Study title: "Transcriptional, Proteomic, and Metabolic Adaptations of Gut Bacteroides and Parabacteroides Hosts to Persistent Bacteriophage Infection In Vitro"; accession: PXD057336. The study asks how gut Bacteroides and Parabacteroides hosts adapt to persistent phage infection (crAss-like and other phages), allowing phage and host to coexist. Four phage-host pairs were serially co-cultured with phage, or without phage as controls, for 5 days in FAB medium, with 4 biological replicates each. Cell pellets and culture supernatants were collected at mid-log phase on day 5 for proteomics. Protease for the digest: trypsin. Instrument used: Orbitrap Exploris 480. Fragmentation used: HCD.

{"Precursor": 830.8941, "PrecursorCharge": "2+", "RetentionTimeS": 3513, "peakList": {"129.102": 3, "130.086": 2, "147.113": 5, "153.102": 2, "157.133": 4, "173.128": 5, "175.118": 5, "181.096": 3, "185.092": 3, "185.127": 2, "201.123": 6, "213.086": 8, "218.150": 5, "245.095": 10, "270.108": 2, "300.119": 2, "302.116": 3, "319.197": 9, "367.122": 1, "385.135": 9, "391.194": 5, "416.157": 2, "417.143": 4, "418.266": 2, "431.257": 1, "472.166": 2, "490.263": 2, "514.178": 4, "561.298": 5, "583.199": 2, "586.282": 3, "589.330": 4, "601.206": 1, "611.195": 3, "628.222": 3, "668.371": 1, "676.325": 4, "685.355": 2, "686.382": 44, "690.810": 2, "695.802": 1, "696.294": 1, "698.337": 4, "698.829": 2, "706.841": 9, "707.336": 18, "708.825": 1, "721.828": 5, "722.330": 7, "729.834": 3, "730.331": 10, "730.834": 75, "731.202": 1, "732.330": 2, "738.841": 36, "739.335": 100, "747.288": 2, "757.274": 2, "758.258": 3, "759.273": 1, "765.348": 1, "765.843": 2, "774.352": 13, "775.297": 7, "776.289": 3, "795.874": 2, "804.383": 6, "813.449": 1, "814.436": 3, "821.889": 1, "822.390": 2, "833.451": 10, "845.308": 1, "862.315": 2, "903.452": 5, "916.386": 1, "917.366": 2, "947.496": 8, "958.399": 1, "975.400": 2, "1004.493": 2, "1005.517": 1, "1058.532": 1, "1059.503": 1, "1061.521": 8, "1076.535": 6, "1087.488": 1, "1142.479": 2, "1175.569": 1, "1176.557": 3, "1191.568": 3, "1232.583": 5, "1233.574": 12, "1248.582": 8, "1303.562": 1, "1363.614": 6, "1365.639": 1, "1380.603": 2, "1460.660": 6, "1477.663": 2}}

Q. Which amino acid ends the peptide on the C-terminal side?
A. That is lysine (K).

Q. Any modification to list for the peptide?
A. None.

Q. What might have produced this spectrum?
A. ISPDGDENFPGNVTAK, probability 99%

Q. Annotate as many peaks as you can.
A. {"y1-H2O": 129.102, "y1-NH3": 130.086, "y1": 147.113, "a2": 173.128, "b2": 201.123, "y2": 218.150, "PDG internal": 270.108, "SPD internal": 300.119, "y3": 319.197, "PDGD internal": 385.135, "y4": 418.266, "PDGDE internal": 514.178, "y6": 589.330, "PDGDEN internal": 628.222, "y7-H2O": 668.371, "y7": 686.382, "y14-H2O 2+": 721.828, "y14-H2O 2+ iso1": 722.330, "y14 2+": 730.834, "y15-H2O 2+": 765.348, "y15-NH3 2+": 765.843, "y15 2+": 774.352, "p-H2O 2+": 821.889, "p-H2O 2+ iso1": 822.390, "y8": 833.451, "y9": 947.496, "b9": 975.400, "y10-H2O": 1058.532, "y10-NH3": 1059.503, "y10": 1076.535, "y11": 1191.568, "y12": 1248.582, "y13": 1363.614, "y14": 1460.660}
Probable co-eluting peptide: ALPM(ox)GNGTVQDAVTDR/2 at m/z 830.90, with y1 175.118, b2 185.127, y3 391.194, y4 490.263, y5 561.298, y6 676.325, y7 804.383, y8 903.452, y9 1004.493, y10 1061.521, y11 1175.569, y12 1232.583